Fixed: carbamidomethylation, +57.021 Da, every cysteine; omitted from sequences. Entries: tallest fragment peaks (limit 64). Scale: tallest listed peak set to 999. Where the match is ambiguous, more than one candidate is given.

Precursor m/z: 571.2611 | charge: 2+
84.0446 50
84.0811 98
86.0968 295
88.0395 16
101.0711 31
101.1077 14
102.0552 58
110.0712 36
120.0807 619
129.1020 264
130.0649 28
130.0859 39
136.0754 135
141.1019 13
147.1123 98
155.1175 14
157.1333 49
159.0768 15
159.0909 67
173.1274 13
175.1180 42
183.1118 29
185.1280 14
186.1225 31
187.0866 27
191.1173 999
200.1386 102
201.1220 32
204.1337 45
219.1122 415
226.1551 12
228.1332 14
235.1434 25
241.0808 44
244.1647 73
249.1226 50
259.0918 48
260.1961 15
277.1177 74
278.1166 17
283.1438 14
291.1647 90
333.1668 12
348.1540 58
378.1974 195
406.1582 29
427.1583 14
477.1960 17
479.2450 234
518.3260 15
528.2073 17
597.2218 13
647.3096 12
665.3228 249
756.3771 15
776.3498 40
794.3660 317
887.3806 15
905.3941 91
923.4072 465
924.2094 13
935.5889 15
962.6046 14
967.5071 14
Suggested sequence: AFEEWTSSGK [very high, 99%]
Mods: none | Chemical formula: C51H72N12O18 | Calculated mass: 1140.5088 Da | Matched intensity: 80% | Backbone bonds with an ion: 8 of 9 | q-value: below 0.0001 | From protein: Enolase-phosphatase E1 (A0A7M7Q3N3) | Species: Nasonia vitripennis | Measured neutral mass: 1140.508 Da | Order not shown by the fragments: A1-F2
Fragment assignments:
* 147.11 = y1+
* 204.13 = y2+
* 291.16 = y3+
* 378.20 = y4+
* 479.25 = y5+
* 665.32 = y6+
* 333.17 = y6++
* 794.37 = y7+
* 923.41 = y8+
* 219.11 = b2+
* 348.15 = b3+
* 477.20 = b4+
* 129.10 = y1-H2O+
* 130.09 = y1-NH3+
* 186.12 = y2-H2O+
* 647.31 = y6-H2O+
* 776.35 = y7-H2O+
* 905.39 = y8-H2O+
* 191.12 = a2+
* 241.08 = internal EE-H2O
* 249.12 = internal FE-CO
* 259.09 = internal EE
* 277.12 = internal FE
* 406.16 = internal FEE
* 84.04 = imm(E-H2O)
* 84.08 = imm(K-NH3)
* 101.11 = imm(K)
* 102.06 = imm(E)
* 120.08 = imm(F)
* 159.09 = imm(W)

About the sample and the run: This one is from Nasonia vitripennis. Protease: trypsin. Analysis was carried out on Q Exactive HF.